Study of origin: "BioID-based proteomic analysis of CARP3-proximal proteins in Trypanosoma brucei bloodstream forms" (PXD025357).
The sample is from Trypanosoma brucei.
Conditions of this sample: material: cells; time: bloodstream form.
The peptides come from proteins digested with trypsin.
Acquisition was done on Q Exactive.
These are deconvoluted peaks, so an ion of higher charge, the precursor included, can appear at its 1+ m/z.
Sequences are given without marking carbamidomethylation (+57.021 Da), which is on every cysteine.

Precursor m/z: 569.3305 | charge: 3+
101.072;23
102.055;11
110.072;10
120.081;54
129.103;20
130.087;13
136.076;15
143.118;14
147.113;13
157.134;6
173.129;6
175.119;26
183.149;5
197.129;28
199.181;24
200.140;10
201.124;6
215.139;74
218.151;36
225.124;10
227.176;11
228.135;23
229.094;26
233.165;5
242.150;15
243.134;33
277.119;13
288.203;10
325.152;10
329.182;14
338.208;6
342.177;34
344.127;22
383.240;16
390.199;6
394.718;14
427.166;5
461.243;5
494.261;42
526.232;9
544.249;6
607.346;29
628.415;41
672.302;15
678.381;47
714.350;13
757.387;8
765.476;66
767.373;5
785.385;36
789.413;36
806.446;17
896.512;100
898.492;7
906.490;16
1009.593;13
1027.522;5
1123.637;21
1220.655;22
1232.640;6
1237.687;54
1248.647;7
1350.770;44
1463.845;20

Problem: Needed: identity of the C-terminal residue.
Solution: Arginine, written R.

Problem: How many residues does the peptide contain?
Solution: The peptide has 14 residues.

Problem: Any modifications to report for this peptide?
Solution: Negative.

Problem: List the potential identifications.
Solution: ELLLNNIMHNLLLR - 99%

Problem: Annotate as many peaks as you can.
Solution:
175.119  y1
288.203  y2
628.415  y5
765.476  y6
383.240  y6++
896.512  y7
1009.593  y8
1123.637  y9
1237.687  y10
1350.770  y11
1463.845  y12
243.134  b2
1220.655  y10-NH3
225.124  b2-H2O
338.208  b3-H2O
102.055  a1
215.139  a2
199.181  int LL-CO
200.140  int LN-CO
227.176  int LL
228.135  int LN
229.094  int NN
342.177  int LNN
110.072  imm. H

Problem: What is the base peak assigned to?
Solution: Assignment for m/z 896.512: y7, i.e. the last 7 residues (MHNLLLR), charge 1+.